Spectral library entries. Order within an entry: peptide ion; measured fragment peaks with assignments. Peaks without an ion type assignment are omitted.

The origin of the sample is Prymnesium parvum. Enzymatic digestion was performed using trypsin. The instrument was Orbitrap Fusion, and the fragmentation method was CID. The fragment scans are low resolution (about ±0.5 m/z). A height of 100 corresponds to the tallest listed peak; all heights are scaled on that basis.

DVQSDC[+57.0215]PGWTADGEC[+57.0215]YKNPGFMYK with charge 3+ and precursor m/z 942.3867
(343.13,20) b3
(430.22,7) b4
(527.23,7) b5-H2O
(545.24,18) b5
(687.22,12) b6-H2O
(705.25,24) b6
(706.35,10) b6 M+1
(742.29,7) y6
(747.42,9) y12 2+
(841.35,12) b8-H2O
(856.40,7) y7
(890.87,24) y15 2+
(1027.44,6) b9-H2O
(1045.42,14) b9
(1061.43,100) y18 2+
(1141.46,46) y19 2+
(1198.57,11) y20 2+
(1199.57,63) b11-H2O
(1242.46,93) y21 2+
Certainty: confident, 99%

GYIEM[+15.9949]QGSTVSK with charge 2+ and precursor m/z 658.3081
(234.09,18) y2
(521.30,17) y5
(548.29,38) y10 2+
(610.15,15) b5
(649.32,100) prec-H2O 2+
(706.39,20) y7
(738.42,10) b6
(982.42,49) y9
(1082.53,20) b10
(1169.45,12) b11
Certainty: confident, 99%